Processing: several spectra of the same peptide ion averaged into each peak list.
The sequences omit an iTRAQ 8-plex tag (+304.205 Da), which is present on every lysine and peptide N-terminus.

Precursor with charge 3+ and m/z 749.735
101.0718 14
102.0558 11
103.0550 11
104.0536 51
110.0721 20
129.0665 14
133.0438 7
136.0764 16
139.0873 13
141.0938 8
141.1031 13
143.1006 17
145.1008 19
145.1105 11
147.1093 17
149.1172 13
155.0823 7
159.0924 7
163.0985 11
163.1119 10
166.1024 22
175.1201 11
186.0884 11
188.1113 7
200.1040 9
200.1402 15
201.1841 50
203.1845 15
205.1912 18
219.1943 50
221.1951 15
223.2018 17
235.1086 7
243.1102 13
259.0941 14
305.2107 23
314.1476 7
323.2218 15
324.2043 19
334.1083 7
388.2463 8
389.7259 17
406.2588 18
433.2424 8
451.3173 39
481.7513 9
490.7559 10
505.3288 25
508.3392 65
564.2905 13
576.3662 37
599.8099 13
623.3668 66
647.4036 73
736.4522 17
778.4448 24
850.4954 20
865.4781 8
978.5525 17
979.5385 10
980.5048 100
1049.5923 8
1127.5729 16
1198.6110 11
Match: TVAAMSDFAAGANIDGK
ID confidence: confident, 99%
Calculated monoisotopic mass: 2246.1826 Da | Matched intensity: 55% | Source protein: Proline--tRNA ligase (proS, P16659) | Position in protein: 352-368 | Species: Escherichia coli
Annotation:
ion	m/z
y1	451.3173
y2	508.3392
y3	623.3668
y4	736.4522
y5	850.4954
y7	978.5525
y8	1049.5923
b1	406.2588
b2	505.3288
b3	576.3662
b4	647.4036
b5	778.4448
b6	865.4781
b7	980.5048
b8	1127.5729
b9	1198.6110
int. AG-CO	101.0718
int. AG	129.0665
int. AN	186.0884
int. AAG	200.1040
int. GAN	243.1102
int. AGAN	314.1476
int. MSD	334.1083
imm. M	104.0536
tag ion	305.2107

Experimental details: This one is from Escherichia coli. Ion dissociation was performed by HCD.